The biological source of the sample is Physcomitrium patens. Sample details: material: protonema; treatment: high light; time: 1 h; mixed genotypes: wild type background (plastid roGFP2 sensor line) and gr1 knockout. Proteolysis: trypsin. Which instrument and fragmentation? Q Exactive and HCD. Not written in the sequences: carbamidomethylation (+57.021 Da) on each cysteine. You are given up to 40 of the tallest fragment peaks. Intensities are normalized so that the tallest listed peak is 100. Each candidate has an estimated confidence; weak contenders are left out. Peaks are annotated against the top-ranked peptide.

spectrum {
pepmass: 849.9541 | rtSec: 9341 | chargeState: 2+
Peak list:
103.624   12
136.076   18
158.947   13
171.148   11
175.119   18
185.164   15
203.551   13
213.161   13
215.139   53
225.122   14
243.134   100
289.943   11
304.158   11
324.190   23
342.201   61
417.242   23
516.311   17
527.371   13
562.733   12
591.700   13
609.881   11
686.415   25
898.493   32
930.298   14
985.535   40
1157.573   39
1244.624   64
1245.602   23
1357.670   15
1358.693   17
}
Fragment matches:
175.119: y1
417.242: y3
516.311: y4
686.415: y6
898.493: y8
985.535: y9
1157.573: y11
1244.624: y12
1357.670: y13
243.134: b2
342.201: b3
225.122: b2-H2O
324.190: b3-H2O
215.139: a2
Assignment: ELVLSGDSPDGLVELR
Assignment confidence: high, 99%
Not ruled out: none in contention
Modifications: none
Formula: C73H123N19O27
Theoretical neutral mass: 1697.8836 Da
Share of listed intensity explained: 71%
Cleavages seen: 10 of 15
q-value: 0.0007
Protein's organism: Physcomitrium patens
Neutral mass: 1697.894 Da
Order taken from the database: E1-L2, G6-D7, P9-D10, G11-L12, E14-L15